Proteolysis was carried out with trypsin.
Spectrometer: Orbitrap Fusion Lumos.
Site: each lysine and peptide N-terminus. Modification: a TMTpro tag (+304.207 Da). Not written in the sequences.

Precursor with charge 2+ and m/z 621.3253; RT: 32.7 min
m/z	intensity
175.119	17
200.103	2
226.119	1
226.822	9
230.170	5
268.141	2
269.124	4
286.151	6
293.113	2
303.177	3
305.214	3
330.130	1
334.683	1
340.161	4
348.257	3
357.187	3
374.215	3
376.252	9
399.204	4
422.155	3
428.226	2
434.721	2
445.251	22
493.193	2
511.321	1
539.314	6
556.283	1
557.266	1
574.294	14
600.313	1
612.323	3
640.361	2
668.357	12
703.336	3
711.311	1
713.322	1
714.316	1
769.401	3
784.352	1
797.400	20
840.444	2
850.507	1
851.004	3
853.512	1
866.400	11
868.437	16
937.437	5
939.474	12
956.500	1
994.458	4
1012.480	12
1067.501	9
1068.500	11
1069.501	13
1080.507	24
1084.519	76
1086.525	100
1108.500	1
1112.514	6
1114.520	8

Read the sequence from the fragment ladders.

Charge 2+ and m/z 621.3253 put the neutral mass of the precursor at 1240.636 Da.

Starting from water plus a proton (19.018), the y series reads from the C-terminus:
y1 175.119: +156.101 = R
y2 303.177: +128.058 = Q
y3 374.215: +71.038 = A
y4 445.251: +71.036 = A
y5 574.294: +129.043 = E
y6 703.336: +129.042 = E
y7 866.400: +163.064 = Y
Gap between the last y ion and the whole peptide (MH+): 375.24 = A with the terminal +304.21

From the N-terminus, the b series, with one proton (1.007) as its origin:
b1 376.252: +375.245 = A with the terminal +304.21
b2 539.314: +163.062 = Y
b3 668.357: +129.043 = E
b4 797.400: +129.043 = E
b5 868.437: +71.037 = A
b6 939.474: +71.037 = A
Gap from the last b ion to MH+ - H2O: 284.16 = a gap that may be Q + R (this step gives no order)

The sequence assigned to this spectrum is AYEEAAQR, and its computed mass is 1240.637 Da.

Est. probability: 0.99
Interpreted peaks:
175.119: y1
286.151: y2-17
303.177: y2
305.214: tag ion
330.130: internal EEA
348.257: a1
357.187: y3-17
374.215: y3
376.252: b1
422.155: internal YEE
428.226: y4-17
445.251: y4
493.193: internal YEEA
511.321: a2
539.314: b2
556.283: y5-18
557.266: y5-17
574.294: y5
612.323: p-18^2
640.361: a3
668.357: b3
703.336: y6
769.401: a4
797.400: b4
840.444: a5
866.400: y7
868.437: b5
939.474: b6